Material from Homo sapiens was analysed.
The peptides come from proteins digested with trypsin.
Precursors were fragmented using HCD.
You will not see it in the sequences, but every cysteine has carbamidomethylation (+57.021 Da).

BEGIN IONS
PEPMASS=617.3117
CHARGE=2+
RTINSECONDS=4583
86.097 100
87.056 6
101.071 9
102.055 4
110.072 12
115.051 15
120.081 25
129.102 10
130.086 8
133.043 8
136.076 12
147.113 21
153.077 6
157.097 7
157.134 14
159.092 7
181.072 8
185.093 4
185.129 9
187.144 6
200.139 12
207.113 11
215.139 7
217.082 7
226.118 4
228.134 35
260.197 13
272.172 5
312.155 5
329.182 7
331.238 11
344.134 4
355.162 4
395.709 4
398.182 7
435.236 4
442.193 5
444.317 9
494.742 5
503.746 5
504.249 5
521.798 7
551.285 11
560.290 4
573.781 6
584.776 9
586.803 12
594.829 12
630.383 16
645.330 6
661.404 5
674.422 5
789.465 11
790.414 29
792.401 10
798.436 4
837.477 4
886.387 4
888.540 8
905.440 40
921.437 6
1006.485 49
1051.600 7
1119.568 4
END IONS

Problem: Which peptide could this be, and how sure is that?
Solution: (+43.01)-ALTDCGELALK
How sure: secure, 99%

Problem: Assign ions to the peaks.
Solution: 86.097 is imm L/I | 1006.485 is y9 | 905.440 is y8 | 228.134 is b2 | 790.414 is y7 | 147.113 is y1 | 630.383 is y6 | 115.051 is b1 | 157.134 is LA-CO internal | 260.197 is y2 | 200.139 is a2 | 331.238 is y3 | 551.285 is y10-H2O²⁺ | 129.102 is y1-H2O | 444.317 is y4 | 185.129 is LA internal | 130.086 is y1-NH3 | 133.043 is imm C(cam) | 215.139 is LT internal | 329.182 is b3 | 217.082 is TD internal | 87.056 is a1 | 187.144 is LT-CO internal | 504.249 is y9²⁺ 13C | 494.742 is y9-H2O²⁺ | 503.746 is y9²⁺ | 395.709 is y7²⁺ | 560.290 is y10²⁺ | 1119.568 is y10 | 102.055 is imm E

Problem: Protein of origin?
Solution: Zinc finger protein Rlf (RLF, Q13129), residues 1867 to 1877.

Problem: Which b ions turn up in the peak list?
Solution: b1, b2 and b3.

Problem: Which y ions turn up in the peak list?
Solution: y1, y2, y3, y4, y6, y7, y8, y9 and y10.